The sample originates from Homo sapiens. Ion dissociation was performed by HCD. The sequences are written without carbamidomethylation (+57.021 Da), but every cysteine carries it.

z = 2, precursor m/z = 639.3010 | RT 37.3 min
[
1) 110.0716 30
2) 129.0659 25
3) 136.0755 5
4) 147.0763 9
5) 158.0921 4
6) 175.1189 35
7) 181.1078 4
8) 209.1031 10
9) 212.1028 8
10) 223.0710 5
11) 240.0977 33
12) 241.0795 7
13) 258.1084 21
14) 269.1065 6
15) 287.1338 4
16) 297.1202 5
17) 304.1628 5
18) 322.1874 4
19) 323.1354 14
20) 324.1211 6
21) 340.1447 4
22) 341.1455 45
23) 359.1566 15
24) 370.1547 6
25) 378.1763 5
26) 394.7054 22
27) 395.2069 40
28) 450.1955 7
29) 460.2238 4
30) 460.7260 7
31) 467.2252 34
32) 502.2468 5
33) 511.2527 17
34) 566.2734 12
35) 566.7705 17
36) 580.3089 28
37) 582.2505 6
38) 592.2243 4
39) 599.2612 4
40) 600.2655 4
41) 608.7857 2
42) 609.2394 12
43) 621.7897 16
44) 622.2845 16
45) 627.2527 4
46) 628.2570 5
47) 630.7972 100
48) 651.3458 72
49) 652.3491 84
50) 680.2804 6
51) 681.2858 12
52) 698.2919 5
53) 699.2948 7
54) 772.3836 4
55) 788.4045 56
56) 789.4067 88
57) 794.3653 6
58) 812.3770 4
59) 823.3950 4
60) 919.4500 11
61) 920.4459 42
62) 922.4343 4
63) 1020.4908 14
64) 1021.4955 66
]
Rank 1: EQTMHAIYER
Posterior probability: 99%
Elemental formula: C54H84N16O18S
Monoisotopic mass: 1276.5870 Da
Error: +0.3 ppm
Protein's organism: Homo sapiens
Neutral mass: 1276.587 Da
Residues the ladder does not order: E1-Q2
Fragment annotation: 175.12 y1; 304.16 y2; 467.23 y3; 580.31 y4; 651.35 y5; 788.40 y6; 394.71 y6^2+; 919.45 y7; 460.22 y7^2+; 1020.49 y8; 258.11 b2; 359.16 b3; 627.25 b5; 698.29 b6; 158.09 y1-NH3; 287.13 y2-NH3; 450.20 y3-NH3; 240.10 b2-H2O; 241.08 b2-NH3; 341.15 b3-H2O; 609.24 b5-H2O; 680.28 b6-H2O; 599.26 a5; 181.11 internal HA-CO; 209.10 internal HA; 269.11 internal MH; 322.19 internal HAI; 340.14 internal MHA; 370.15 internal TMH; 110.07 imm(H); 136.08 imm(Y)